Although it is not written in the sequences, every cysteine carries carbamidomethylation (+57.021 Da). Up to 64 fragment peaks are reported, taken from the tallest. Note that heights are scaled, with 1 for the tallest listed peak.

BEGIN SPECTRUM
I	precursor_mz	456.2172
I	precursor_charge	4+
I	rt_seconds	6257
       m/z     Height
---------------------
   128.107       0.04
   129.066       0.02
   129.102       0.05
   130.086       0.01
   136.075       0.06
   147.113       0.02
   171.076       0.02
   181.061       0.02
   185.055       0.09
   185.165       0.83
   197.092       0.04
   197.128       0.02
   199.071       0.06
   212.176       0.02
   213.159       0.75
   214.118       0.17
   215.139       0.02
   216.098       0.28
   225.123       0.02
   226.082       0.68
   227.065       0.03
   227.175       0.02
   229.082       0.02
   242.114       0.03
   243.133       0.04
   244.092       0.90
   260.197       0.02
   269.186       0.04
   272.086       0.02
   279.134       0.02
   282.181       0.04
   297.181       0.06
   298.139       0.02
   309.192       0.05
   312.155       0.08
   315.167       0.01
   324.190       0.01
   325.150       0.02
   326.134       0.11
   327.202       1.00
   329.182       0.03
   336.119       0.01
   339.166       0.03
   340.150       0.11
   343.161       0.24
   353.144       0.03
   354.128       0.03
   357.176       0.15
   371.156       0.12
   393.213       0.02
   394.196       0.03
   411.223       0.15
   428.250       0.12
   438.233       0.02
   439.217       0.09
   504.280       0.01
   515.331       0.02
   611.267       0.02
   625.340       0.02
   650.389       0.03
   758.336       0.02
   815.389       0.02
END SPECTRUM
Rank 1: (+26)-DDPHACYSTVFDKLK [long shot]
Peak labels:
y1-H2O+: 129.102
y1-NH3+: 130.086
imm Y: 136.075
y1+: 147.113
a2+: 229.082
y2+: 260.197
a3+: 326.134
b3-H2O+: 336.119
b3+: 354.128
y5+: 650.389

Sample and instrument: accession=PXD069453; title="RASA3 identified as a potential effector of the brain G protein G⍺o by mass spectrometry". The sample analysed here came from Mus musculus. Experimental condition: material: whole brain lysate immunoprecipitate; treatment: anti-Gαo IP, GTPγS; dose: 100 µM nucleotide; extract: gel plug in-gel tryptic digest. Digestion of the proteins employed trypsin. Data were collected on Q Exactive Plus.